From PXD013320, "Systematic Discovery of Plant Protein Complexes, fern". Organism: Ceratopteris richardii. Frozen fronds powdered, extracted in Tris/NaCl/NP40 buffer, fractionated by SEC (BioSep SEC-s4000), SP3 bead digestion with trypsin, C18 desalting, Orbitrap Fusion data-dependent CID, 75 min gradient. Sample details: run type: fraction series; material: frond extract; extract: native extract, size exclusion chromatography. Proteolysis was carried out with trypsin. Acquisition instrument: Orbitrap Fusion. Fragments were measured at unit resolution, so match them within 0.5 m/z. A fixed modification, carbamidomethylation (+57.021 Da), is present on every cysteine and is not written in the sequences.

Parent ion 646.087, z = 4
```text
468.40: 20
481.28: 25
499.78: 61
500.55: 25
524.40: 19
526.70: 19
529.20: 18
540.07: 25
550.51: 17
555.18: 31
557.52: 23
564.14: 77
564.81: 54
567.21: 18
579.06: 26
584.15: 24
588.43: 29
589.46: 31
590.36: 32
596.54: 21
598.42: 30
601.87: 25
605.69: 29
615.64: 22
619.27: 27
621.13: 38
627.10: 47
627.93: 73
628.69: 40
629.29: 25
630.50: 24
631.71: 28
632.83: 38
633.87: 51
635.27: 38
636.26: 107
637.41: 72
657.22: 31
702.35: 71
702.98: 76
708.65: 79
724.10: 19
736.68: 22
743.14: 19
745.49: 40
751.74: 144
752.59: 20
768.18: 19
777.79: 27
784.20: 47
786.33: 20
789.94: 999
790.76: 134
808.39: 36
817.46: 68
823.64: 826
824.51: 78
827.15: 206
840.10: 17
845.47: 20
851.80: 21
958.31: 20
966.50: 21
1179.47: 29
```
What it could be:
1) ITDEGPHESLVYIETADRPGLLR (prob. 0.99)
Modifications: none
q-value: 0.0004
Protein match: Uncharacterized protein (KP509_01G055000, A0A8T2VD55)
Protein positions: 208-230
Protein's organism: Ceratopteris richardii
Precursor neutral mass: 2580.319 Da
Residues whose order the peaks leave open: D3-S9, L10-R23
Peaks accounted for: 789.94: y21³⁺; 823.64: y22³⁺; 966.50: b9; 751.74: y20³⁺ or y13²⁺